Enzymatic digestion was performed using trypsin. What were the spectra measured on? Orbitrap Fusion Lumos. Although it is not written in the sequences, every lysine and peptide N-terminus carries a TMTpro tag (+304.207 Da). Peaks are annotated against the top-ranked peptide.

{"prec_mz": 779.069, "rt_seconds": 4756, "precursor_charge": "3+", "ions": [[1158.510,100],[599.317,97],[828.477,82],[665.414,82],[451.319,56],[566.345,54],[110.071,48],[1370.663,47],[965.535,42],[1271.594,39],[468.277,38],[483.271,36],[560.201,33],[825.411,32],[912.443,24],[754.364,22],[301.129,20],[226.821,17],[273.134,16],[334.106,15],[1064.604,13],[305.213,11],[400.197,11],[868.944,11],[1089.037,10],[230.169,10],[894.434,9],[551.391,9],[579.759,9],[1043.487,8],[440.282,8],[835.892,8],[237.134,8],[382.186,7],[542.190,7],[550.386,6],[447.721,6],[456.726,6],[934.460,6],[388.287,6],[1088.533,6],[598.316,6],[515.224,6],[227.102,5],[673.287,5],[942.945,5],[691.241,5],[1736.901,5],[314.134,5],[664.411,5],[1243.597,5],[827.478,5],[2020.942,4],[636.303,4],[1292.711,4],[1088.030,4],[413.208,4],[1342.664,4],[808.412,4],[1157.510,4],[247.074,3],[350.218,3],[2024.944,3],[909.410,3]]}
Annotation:
110.071 → imm H
227.102 → int PE
237.134 → int VH
247.074 → int MD
273.134 → int HY-CO
301.129 → int HY
305.213 → tag ion
314.134 → int PES
334.106 → int SMD
350.218 → int IVH
400.197 → int VHY
440.282 → a1+
451.319 → y1+
468.277 → b1+
483.271 → y5++
515.224 → int HYVD
560.201 → int PESMD
566.345 → y2+
599.317 → b2+
665.414 → y3+
673.287 → int PESMDI
754.364 → b10++
825.411 → b4+
828.477 → y4+
835.892 → b11++
868.944 → y12++
894.434 → b5-H2O+
912.443 → b5+
934.460 → y13++
942.945 → b13++
965.535 → y5+
1043.487 → b6+
1064.604 → y6+
1158.510 → b7+
1243.597 → a8+
1271.594 → b8+
1292.711 → y8+
1342.664 → a9+
1370.663 → b9+
Candidates, best first:
#1 YMPESMDIVHYVDK (secure, 99%)
PTMs: only the fixed ones
Calculated mass: 2334.1885 Da
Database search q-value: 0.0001
Neutral mass: 2334.185 Da
Order not fixed by the main ion series: P3-E4